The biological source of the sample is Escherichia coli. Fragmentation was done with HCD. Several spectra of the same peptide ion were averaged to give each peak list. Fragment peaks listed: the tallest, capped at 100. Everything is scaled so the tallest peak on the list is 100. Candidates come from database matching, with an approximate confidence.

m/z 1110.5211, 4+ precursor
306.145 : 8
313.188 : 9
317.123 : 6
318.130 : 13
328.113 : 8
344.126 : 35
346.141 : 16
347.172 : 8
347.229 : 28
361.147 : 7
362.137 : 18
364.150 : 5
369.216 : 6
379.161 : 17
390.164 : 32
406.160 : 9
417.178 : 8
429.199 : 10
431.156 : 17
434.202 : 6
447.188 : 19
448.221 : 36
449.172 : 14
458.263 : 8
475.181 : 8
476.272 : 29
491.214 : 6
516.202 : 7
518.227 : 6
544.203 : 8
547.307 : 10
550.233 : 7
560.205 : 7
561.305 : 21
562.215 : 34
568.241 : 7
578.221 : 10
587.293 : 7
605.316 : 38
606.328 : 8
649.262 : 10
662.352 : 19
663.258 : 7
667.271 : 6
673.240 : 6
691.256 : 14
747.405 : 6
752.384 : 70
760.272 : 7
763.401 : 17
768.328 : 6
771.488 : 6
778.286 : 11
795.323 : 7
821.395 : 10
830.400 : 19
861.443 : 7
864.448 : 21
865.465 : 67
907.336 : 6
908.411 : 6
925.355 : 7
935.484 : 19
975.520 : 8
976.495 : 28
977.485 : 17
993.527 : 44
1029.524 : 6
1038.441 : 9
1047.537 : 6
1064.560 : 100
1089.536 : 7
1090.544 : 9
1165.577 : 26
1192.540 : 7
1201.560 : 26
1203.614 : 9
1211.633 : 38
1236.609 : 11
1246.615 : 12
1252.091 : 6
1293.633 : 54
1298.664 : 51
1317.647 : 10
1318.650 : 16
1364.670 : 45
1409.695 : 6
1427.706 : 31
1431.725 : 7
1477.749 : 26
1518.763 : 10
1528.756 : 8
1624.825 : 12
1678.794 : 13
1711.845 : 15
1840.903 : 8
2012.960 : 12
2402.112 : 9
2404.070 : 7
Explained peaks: 448.221 is y3 +WDK, 561.305 is y4 +L, 662.352 is y5 +T, 763.401 is y6 +T, 864.448 is y7 +T, 935.484 is y8 +A, 1165.577 is y10 +TE, 1236.609 is y11 +A, 1293.633 is y12 +G, 1364.670 is y13 +A, 1477.749 is y14 +L, 1624.825 is y15 +F, 1711.845 is y16 +S, 1840.903 is y17 +E, 2012.960 is y19 +GD, 2402.112 is y22 +PYE, 1201.560 is y22^2, 1252.091 is y23^2 +T, 431.156 is b3 +WQ[Deamidated]N[Deamidated], 560.205 is b4 +E, 830.400 is b13^2, 1192.540 is b31^3, 821.395 is b13-18^2, 313.188 is int(VNV), 346.141 is int(ESF-18), 361.147 is int(NYT-18), 364.150 is int(ESF), 379.161 is int(NYT), 390.164 is int(PYE), 447.188 is int(PYEG), 491.214 is int(TPYE), 562.215 is int(PYEGD), 691.256 is int(PYEGDE)
Interpretation: WQ[Deamidated]N[Deamidated]EVNVRDFIQKNYTPYEGDESFLAGATEATTTLWDK (85%); alternatively WQN[Deamidated]EVN[Deamidated]VRDFIQKNYTPYEGDESFLAGATEATTTLWDK (10%)
Localization is not certain.
Molecular formula: C199H288N48O68
Calculated mass: 4438.0554 Da
Species: Escherichia coli
Residues the ladder does not order: W1-N3, V5-K13, N14-Y15, P17-E19, G20-D21, T29-E30, W36-K38